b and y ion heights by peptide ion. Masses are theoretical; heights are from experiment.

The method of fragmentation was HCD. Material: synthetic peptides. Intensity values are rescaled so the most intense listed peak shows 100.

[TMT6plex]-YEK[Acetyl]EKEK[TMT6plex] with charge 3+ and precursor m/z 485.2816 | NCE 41
346.69 9 b3(2+)
376.28 100 y1
393.23 46 b1
466.78 10 y5(2+)
505.32 58 y2
522.28 82 b2
531.31 6 y6(2+)
633.41 48 y3
692.38 58 b3
762.46 20 y4
821.42 45 b4

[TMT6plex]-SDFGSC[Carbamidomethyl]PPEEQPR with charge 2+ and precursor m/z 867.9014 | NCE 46
175.12 35 y1
272.17 38 y2
317.20 23 b1
400.23 18 y3
432.23 100 b2
529.27 20 y4
579.30 19 b3
636.32 31 b4
658.32 2 y5
723.35 24 b5
755.37 6 y6
852.42 18 y7
883.38 15 b6
1012.45 2 y8
1099.48 1 y9
1156.51 2 y10
1303.57 5 y11

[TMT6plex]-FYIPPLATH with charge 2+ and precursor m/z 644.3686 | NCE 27
156.08 79 y1
257.12 50 y2
328.16 19 y3
377.24 5 b1
441.25 2 y4
538.30 3 y5
540.30 13 b2
635.35 78 y6
653.39 100 b3
748.44 2 y7
750.44 4 b4
911.50 1 y8
960.58 14 b6
1031.61 30 b7
1132.66 38 b8

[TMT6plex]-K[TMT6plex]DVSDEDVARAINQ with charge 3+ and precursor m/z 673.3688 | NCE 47
147.08 13 y1
261.12 8 y2
294.22 8 b1(2+)
351.73 84 b2(2+)
374.20 1 y3
401.27 7 b3(2+)
444.78 5 b4(2+)
502.29 41 b5(2+)
566.82 11 b6(2+)
587.43 4 b1
601.34 2 y5
624.33 100 b7(2+)
672.38 4 y6
673.86 11 b8(2+)
702.46 7 b2
709.38 4 b9(2+)
771.45 20 y7
787.43 1 b10(2+)
886.47 4 y8
1003.58 3 b5
1015.52 7 y9
1217.58 2 y11
1247.65 5 b7
1316.64 3 y12

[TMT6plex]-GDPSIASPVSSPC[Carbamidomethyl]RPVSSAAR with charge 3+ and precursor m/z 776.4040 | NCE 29
175.12 14 y1
287.19 3 b1
317.19 1 y3
402.22 54 b2
404.23 1 y4
550.79 3 y10(2+)
586.30 6 b4
594.30 2 y11(2+)
687.38 10 y7
699.39 5 b5
735.88 4 y14(2+)
779.39 3 y15(2+)
814.91 6 y16(2+)
820.92 5 b14(2+)
857.46 11 b7
871.45 1 y17(2+)
914.97 2 y18(2+)
954.51 4 b8
962.49 2 b17(2+)
963.50 100 y19(2+)
1021.01 3 y20(2+)
1041.53 5 b19(2+)
1053.58 3 b9
1077.05 10 b20(2+)
1140.61 2 b10
1227.64 2 b11

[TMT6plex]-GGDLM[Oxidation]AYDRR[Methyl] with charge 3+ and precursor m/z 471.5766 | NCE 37
173.12 69 y2(2+)
189.13 22 y1
230.63 2 y3(2+)
287.19 2 b1
312.17 5 y4(2+)
344.21 4 b2
345.24 13 y2
347.69 12 y5(2+)
459.24 100 b3
477.74 4 y7(2+)
572.32 39 b4
623.33 2 y4
694.36 2 y5
719.36 2 b5
790.40 1 b6

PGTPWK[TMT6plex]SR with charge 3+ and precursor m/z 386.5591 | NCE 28
155.08 14 b2
175.12 3 y1
256.13 8 b3
310.21 3 y3(2+)
403.25 8 y4(2+)
451.77 80 y5(2+)
502.30 25 y6(2+)
530.81 100 y7(2+)

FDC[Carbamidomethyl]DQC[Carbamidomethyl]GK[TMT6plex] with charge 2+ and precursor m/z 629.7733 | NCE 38
263.10 18 b2
361.20 1 y4(2+)
376.28 18 y1
423.13 12 b3
433.30 100 y2
498.73 1 y6(2+)
538.16 7 b4
593.33 79 y3
666.22 2 b5
721.39 20 y4
836.41 17 y5
996.44 3 y6
1111.47 1 y7

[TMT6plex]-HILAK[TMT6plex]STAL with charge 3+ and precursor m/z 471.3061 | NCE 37
132.10 21 y1
184.12 7 b1(2+)
203.14 11 y2
240.66 9 b2(2+)
297.20 17 b3(2+)
332.72 6 b4(2+)
367.23 100 b1
480.31 69 b2
511.35 24 b5(2+)
554.87 13 b6(2+)
593.40 8 b3
605.39 12 b7(2+)
640.91 4 b8(2+)
664.43 4 b4
748.48 4 y5
819.51 9 y6
932.60 3 y7

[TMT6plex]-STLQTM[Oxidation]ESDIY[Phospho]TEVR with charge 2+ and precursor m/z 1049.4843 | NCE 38
175.12 91 y1
274.19 100 y2
317.20 60 b1
403.23 17 y3
418.25 89 b2
504.28 15 y4
531.33 79 b3
659.39 86 b4
747.31 15 y5
760.44 52 b5
860.39 86 y6
975.42 14 y7
1062.45 30 y8
1191.49 8 y9
1238.58 12 b9

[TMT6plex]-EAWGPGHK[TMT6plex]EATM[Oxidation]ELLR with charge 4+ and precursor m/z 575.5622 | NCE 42
175.12 53 y1
288.20 8 y2
359.21 63 b1
401.29 24 y3
430.25 100 b2
441.25 24 b8(3+)
482.75 17 b7(2+)
484.27 29 b9(3+)
491.61 2 y10(3+)
507.95 11 b10(3+)
530.33 14 y4
541.63 4 b11(3+)
590.64 1 b12(3+)
616.33 41 b3
661.37 4 b8(2+)
668.38 4 y9(2+)
673.35 94 b4
677.37 2 y5
725.90 3 b9(2+)
761.41 1 b10(2+)
765.42 3 y11(2+)
770.40 4 b5
778.41 3 y6
811.94 2 b11(2+)
827.42 35 b6
849.45 2 y7
964.48 1 b7
978.49 2 y8